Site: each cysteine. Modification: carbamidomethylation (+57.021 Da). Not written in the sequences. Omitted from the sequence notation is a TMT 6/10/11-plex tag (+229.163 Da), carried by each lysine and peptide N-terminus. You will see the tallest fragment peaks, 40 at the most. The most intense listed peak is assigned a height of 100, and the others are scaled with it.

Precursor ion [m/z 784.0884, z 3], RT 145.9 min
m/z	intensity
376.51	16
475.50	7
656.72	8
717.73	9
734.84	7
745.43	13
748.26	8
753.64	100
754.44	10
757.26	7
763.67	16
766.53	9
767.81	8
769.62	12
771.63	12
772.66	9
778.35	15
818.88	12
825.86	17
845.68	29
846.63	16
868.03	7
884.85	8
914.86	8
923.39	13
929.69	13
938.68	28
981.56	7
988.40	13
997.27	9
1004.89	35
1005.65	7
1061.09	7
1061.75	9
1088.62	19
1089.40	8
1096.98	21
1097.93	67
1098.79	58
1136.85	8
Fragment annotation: {"376.51": "y1", "475.50": "y2", "845.68": "y6", "1136.85": "y9", "923.39": "y15^2", "1004.89": "y16^2", "753.64": "b11^2", "825.86": "b13^2", "938.68": "b15^2", "988.40": "b16^2", "929.69": "b15-18^2", "778.35": "precursor-18^3", "846.63": "y6 isotope"}
First choice: LYNTCSVFGPDGSLLVK, carrying a sodium ion in place of a proton (+21.982 Da) at an undetermined site
Probability correct: 0.40

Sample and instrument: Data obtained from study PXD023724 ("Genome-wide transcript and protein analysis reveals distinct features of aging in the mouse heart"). Sample origin: Mus musculus. Recorded for this sample: strain: Diversity Outbred; material: heart; mixed in run: 10 mice of ages 6, 12 and 18 months, both sexes. Protease used: trypsin. These are CID spectra acquired on Orbitrap Fusion. Fragments were measured at unit resolution, so match them within 0.5 m/z.